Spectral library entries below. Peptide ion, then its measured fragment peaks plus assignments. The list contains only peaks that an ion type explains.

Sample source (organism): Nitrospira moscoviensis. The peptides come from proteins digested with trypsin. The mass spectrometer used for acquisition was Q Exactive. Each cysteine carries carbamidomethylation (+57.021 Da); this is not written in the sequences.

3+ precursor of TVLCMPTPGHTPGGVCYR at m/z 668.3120
productMz: 171.111; RelativeIntensity: 6; id: int PT-CO
productMz: 173.128; RelativeIntensity: 100; id: a2
productMz: 175.119; RelativeIntensity: 12; id: y1
productMz: 181.096; RelativeIntensity: 3; id: int PT-H2O
productMz: 195.087; RelativeIntensity: 4; id: int GH
productMz: 199.107; RelativeIntensity: 7; id: int PT
productMz: 201.122; RelativeIntensity: 53; id: b2
productMz: 239.113; RelativeIntensity: 4; id: int HT
productMz: 246.126; RelativeIntensity: 6; id: int LC-CO
productMz: 264.082; RelativeIntensity: 9; id: int CM-CO
productMz: 274.120; RelativeIntensity: 31; id: int LC
productMz: 292.077; RelativeIntensity: 7; id: int CM
productMz: 292.139; RelativeIntensity: 6; id: int PGH
productMz: 314.205; RelativeIntensity: 9; id: b3
productMz: 330.147; RelativeIntensity: 7; id: int MPT
productMz: 393.185; RelativeIntensity: 10; id: int TPGH
productMz: 404.692; RelativeIntensity: 4; id: y7²⁺
productMz: 405.162; RelativeIntensity: 3; id: int LCM
productMz: 490.241; RelativeIntensity: 3; id: int PTPGH
productMz: 514.741; RelativeIntensity: 14; id: y9-H2O²⁺
productMz: 523.743; RelativeIntensity: 4; id: y9²⁺
productMz: 591.774; RelativeIntensity: 27; id: y11-H2O²⁺
productMz: 600.779; RelativeIntensity: 30; id: y11²⁺
productMz: 642.304; RelativeIntensity: 5; id: y12-H2O²⁺
productMz: 651.300; RelativeIntensity: 3; id: y12²⁺
productMz: 651.797; RelativeIntensity: 3; id: y12²⁺ iso1
productMz: 690.825; RelativeIntensity: 8; id: y13-H2O²⁺
productMz: 699.830; RelativeIntensity: 6; id: y13²⁺
productMz: 711.324; RelativeIntensity: 6; id: y6
productMz: 756.343; RelativeIntensity: 3; id: y14-H2O²⁺
productMz: 765.347; RelativeIntensity: 7; id: y14²⁺
productMz: 808.372; RelativeIntensity: 72; id: y7
productMz: 845.363; RelativeIntensity: 3; id: y15²⁺
productMz: 901.910; RelativeIntensity: 3; id: y16²⁺
productMz: 902.410; RelativeIntensity: 4; id: y16²⁺ iso1
productMz: 909.419; RelativeIntensity: 22; id: y8
productMz: 1046.481; RelativeIntensity: 6; id: y9
productMz: 1103.497; RelativeIntensity: 6; id: y10
productMz: 1200.552; RelativeIntensity: 24; id: y11
productMz: 1301.602; RelativeIntensity: 4; id: y12
productMz: 1398.654; RelativeIntensity: 11; id: y13
Probability: 0.99

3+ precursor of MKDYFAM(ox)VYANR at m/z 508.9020
productMz: 112.087; RelativeIntensity: 5; id: imm(R-NH3)
productMz: 120.080; RelativeIntensity: 57; id: imm(F)
productMz: 136.075; RelativeIntensity: 66; id: imm(Y)
productMz: 158.091; RelativeIntensity: 7; id: y1-NH3
productMz: 175.118; RelativeIntensity: 31; id: y1
productMz: 186.087; RelativeIntensity: 4; id: int AN
productMz: 207.111; RelativeIntensity: 5; id: int YA-CO
productMz: 219.079; RelativeIntensity: 7; id: int AM(ox)
productMz: 235.106; RelativeIntensity: 5; id: int YA
productMz: 235.142; RelativeIntensity: 6; id: int VY-CO
productMz: 251.101; RelativeIntensity: 21; id: int DY-CO
productMz: 260.142; RelativeIntensity: 6; id: b2
productMz: 263.138; RelativeIntensity: 5; id: int VY
productMz: 272.134; RelativeIntensity: 15; id: y2-NH3
productMz: 279.096; RelativeIntensity: 14; id: int DY
productMz: 289.160; RelativeIntensity: 12; id: y2
productMz: 343.170; RelativeIntensity: 11; id: y3-NH3
productMz: 360.197; RelativeIntensity: 57; id: y3
productMz: 366.146; RelativeIntensity: 4; id: int FAM(ox)
productMz: 375.166; RelativeIntensity: 6; id: b3
productMz: 426.163; RelativeIntensity: 12; id: int DYF
productMz: 497.202; RelativeIntensity: 7; id: int DYFA
productMz: 506.233; RelativeIntensity: 10; id: y4-NH3
productMz: 523.260; RelativeIntensity: 100; id: y4
productMz: 622.328; RelativeIntensity: 60; id: y5
productMz: 685.300; RelativeIntensity: 4; id: b5
productMz: 705.365; RelativeIntensity: 15; id: y6-CH4SO
productMz: 756.334; RelativeIntensity: 15; id: b6
productMz: 769.361; RelativeIntensity: 5; id: y6
productMz: 776.403; RelativeIntensity: 12; id: y7-CH4SO
productMz: 839.373; RelativeIntensity: 9; id: b7-CH4SO
productMz: 923.462; RelativeIntensity: 6; id: y8-CH4SO
Probability: 0.98

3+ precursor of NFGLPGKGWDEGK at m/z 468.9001
productMz: 120.080; RelativeIntensity: 86; id: imm(F)
productMz: 129.102; RelativeIntensity: 100; id: y1-H2O
productMz: 130.086; RelativeIntensity: 39; id: y1-NH3
productMz: 147.112; RelativeIntensity: 56; id: y1
productMz: 159.091; RelativeIntensity: 94; id: imm(W)
productMz: 186.123; RelativeIntensity: 22; id: y2-H2O
productMz: 204.134; RelativeIntensity: 26; id: y2
productMz: 234.122; RelativeIntensity: 45; id: a2
productMz: 243.144; RelativeIntensity: 13; id: int GKG
productMz: 262.117; RelativeIntensity: 17; id: b2
productMz: 315.165; RelativeIntensity: 16; id: y3-H2O
productMz: 319.139; RelativeIntensity: 9; id: b3
productMz: 448.200; RelativeIntensity: 11; id: y4
productMz: 487.238; RelativeIntensity: 67; id: y9²⁺
productMz: 641.299; RelativeIntensity: 9; id: int PGKGWD
productMz: 691.300; RelativeIntensity: 27; id: y6
productMz: 876.409; RelativeIntensity: 13; id: y8
productMz: 973.463; RelativeIntensity: 13; id: y9
Probability: 0.99

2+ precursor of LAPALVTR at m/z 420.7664
productMz: 70.066; RelativeIntensity: 85; id: imm(P)
productMz: 72.081; RelativeIntensity: 68; id: imm(V)
productMz: 74.060; RelativeIntensity: 7; id: imm(T)
productMz: 86.097; RelativeIntensity: 100; id: imm(L/I)
productMz: 141.102; RelativeIntensity: 27; id: int AP-CO
productMz: 157.133; RelativeIntensity: 17; id: a2
productMz: 169.097; RelativeIntensity: 30; id: int AP
productMz: 175.118; RelativeIntensity: 20; id: y1
productMz: 240.133; RelativeIntensity: 8; id: int APA
productMz: 328.707; RelativeIntensity: 34; id: y6²⁺
productMz: 375.233; RelativeIntensity: 16; id: y3
productMz: 488.315; RelativeIntensity: 30; id: y4
productMz: 559.355; RelativeIntensity: 44; id: y5
productMz: 656.401; RelativeIntensity: 20; id: y6
Probability: 0.99

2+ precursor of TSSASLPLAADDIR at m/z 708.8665
productMz: 171.076; RelativeIntensity: 6; id: b2-H2O
productMz: 175.119; RelativeIntensity: 29; id: y1
productMz: 189.086; RelativeIntensity: 11; id: b2
productMz: 258.107; RelativeIntensity: 13; id: b3-H2O
productMz: 288.202; RelativeIntensity: 53; id: y2
productMz: 329.147; RelativeIntensity: 5; id: b4-H2O
productMz: 403.227; RelativeIntensity: 8; id: y3
productMz: 529.260; RelativeIntensity: 6; id: b6-H2O
productMz: 660.325; RelativeIntensity: 10; id: y6
productMz: 870.464; RelativeIntensity: 100; id: y8
productMz: 983.544; RelativeIntensity: 7; id: y9
Probability: 0.99

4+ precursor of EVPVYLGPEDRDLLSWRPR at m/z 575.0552
productMz: 159.090; RelativeIntensity: 12; id: imm(W)
productMz: 169.133; RelativeIntensity: 100; id: int VP-CO
productMz: 175.118; RelativeIntensity: 15; id: y1
productMz: 197.128; RelativeIntensity: 35; id: int VP
productMz: 201.123; RelativeIntensity: 69; id: a2
productMz: 229.117; RelativeIntensity: 15; id: b2
productMz: 360.190; RelativeIntensity: 18; id: int PVY
productMz: 464.278; RelativeIntensity: 36; id: y7²⁺
productMz: 513.937; RelativeIntensity: 10; id: y12³⁺
productMz: 527.267; RelativeIntensity: 8; id: int SWRP
productMz: 532.943; RelativeIntensity: 39; id: y13³⁺
productMz: 570.638; RelativeIntensity: 40; id: y14³⁺
productMz: 590.840; RelativeIntensity: 9; id: y9-H2O²⁺
productMz: 599.848; RelativeIntensity: 9; id: y9²⁺
productMz: 624.993; RelativeIntensity: 72; id: y15³⁺
productMz: 625.326; RelativeIntensity: 93; id: y15³⁺ iso1
productMz: 658.013; RelativeIntensity: 25; id: y16³⁺
productMz: 770.402; RelativeIntensity: 11; id: y12²⁺
productMz: 789.908; RelativeIntensity: 13; id: b14-H2O²⁺
productMz: 790.406; RelativeIntensity: 24; id: b14-NH3²⁺
productMz: 798.908; RelativeIntensity: 23; id: b14²⁺
productMz: 846.441; RelativeIntensity: 10; id: y14-H2O²⁺
productMz: 846.951; RelativeIntensity: 12; id: y14-NH3²⁺
productMz: 855.462; RelativeIntensity: 14; id: b8
productMz: 927.977; RelativeIntensity: 9; id: y15-H2O²⁺
productMz: 936.992; RelativeIntensity: 12; id: y15²⁺
Probability: 0.99